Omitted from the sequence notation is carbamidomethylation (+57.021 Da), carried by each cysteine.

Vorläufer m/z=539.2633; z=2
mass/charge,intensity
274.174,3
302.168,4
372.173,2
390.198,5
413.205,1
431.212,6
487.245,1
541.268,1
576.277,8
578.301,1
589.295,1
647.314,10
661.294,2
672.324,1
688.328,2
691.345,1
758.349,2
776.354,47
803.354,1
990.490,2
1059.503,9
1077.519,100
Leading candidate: SK[hydroxyisobutyryl]EAWDAGK
Est. probability: 90%
Modifications: hydroxyisobutyrylation on K2 | Formula: C47H72N12O17 | Precursor error: -1.7 ppm | Intensity explained: 91% | Protein: Acetyl-CoA acetyltransferase, mitochondrial (Acat1, Q8QZT1) | Species: Mus musculus | Observed mass: 1076.512 Da | Order not shown by the fragments: A7-K9
Marked peaks:
274.174 a2+
302.168 b2+
390.198 y4+
413.205 b3-H2O+
431.212 b3+
576.277 y5+
647.314 y6+
688.328 b5+
758.349 y7-H2O+
776.354 y7+
803.354 b6+
990.490 y8+
1077.519 p+

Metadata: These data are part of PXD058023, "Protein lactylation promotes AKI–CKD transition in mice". Source organism: Mus musculus. Sample conditions: material: kidney. enzyme=trypsin. The measurements were made on timsTOF Pro. Where isotope peaks gave a fragment's charge, it was converted to its singly charged m/z.